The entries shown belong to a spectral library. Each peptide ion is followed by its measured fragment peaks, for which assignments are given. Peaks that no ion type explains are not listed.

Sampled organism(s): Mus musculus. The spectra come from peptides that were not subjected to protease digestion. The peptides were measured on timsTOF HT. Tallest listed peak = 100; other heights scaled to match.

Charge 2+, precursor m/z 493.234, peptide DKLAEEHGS
226.119 39 b2-H2O
282.120 9 y3-H2O
339.201 9 b3-H2O
357.213 22 b3
412.202 21 b7 2+
427.203 18 y8-NH3 2+
435.716 30 y8 2+
440.712 13 b8 2+
453.176 22 internal EEHG
484.224 19 precursor-H2O 2+
540.207 14 y5-H2O
558.214 17 y5
629.256 98 y6
686.332 24 b6
742.340 100 y7
ID confidence: 0.99

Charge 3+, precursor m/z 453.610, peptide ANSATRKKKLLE
447.931 9 precursor-NH3 3+
508.336 15 y8 2+
543.852 6 y9 2+
544.358 6 y9 2+ isotope
549.847 8 b10 2+
578.367 9 y10-H2O 2+
578.872 9 y10-H2O 2+ isotope
587.370 100 y10 2+
635.389 7 y11-H2O 2+
644.390 29 y11 2+
ID confidence: 0.98

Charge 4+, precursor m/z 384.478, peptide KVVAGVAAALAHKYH
292.164 11 internal KY
292.648 15 y4 2+
299.246 14 a3
309.231 6 b3-H2O
319.141 35 y2
322.186 21 internal LAH
327.201 21 internal VVAG
327.239 12 b3
328.168 17 y5 2+
420.230 33 y7 2+
427.303 51 a5
429.225 24 y3-H2O
447.235 52 y3
450.284 8 internal LAHK
455.299 100 b5
455.750 39 y8 2+
491.265 28 y9 2+
500.262 43 internal AHKY
526.372 19 a6
554.367 33 b6
566.285 9 y4-H2O
584.296 56 y4
625.399 8 b7
655.331 45 y5
768.418 14 y6
ID confidence: 0.99

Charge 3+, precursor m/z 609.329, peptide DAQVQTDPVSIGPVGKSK
159.077 23 a2
228.133 10 internal QV
297.121 12 b3-H2O
314.135 16 internal TDP
315.131 69 b3
396.194 12 b4-H2O
414.199 23 b4
436.763 11 y9 2+
444.208 24 internal VQTD
534.823 20 y11 2+
547.305 21 y16 3+
615.386 19 y6
642.855 33 y13 2+
643.313 11 b6
672.407 100 y7
698.382 40 y14-NH3 2+
706.889 68 y14 2+
756.421 97 y15 2+
785.491 35 y8
872.526 53 y9
1068.644 22 y11
ID confidence: 0.99